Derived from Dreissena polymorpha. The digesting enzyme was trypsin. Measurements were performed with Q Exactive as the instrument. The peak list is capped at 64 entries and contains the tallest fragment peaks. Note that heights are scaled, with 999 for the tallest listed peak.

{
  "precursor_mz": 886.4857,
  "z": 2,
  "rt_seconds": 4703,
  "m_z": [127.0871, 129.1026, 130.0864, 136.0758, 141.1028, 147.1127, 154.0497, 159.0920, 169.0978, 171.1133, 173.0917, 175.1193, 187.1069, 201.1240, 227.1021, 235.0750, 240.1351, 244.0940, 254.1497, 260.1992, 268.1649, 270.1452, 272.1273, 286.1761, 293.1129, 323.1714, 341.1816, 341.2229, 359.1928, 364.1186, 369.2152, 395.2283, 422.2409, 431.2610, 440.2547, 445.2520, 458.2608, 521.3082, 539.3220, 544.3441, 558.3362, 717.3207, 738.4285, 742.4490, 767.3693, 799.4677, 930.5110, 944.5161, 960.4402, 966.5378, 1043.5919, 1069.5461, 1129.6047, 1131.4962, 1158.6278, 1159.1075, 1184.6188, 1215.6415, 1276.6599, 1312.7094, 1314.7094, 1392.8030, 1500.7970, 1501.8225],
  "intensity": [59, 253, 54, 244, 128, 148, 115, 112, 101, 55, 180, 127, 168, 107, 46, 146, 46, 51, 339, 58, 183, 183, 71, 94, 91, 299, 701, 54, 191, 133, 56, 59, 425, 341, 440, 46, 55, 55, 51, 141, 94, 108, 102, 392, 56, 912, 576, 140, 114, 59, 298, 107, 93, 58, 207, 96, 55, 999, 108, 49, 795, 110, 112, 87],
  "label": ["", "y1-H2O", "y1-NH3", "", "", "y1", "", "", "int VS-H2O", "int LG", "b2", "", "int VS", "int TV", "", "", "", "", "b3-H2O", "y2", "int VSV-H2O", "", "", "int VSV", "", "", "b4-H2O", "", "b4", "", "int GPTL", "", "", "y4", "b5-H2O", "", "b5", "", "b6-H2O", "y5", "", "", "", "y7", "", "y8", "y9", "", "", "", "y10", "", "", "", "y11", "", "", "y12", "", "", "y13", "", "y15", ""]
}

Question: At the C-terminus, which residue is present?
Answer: K, lysine.

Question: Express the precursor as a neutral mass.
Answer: 1770.957 Da, which is the difference m/z − 1.00728 multiplied by 2.

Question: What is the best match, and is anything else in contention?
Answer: ATVSVVGDIMGPTLGNLK, 99%

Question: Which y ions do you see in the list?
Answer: y1, y2, y4, y5, y7, y8, y9, y10, y11, y12, y13 and y15.

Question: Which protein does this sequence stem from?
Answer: Uncharacterized protein (DPMN_108189, A0A9D4QKP6), residues 315 to 332.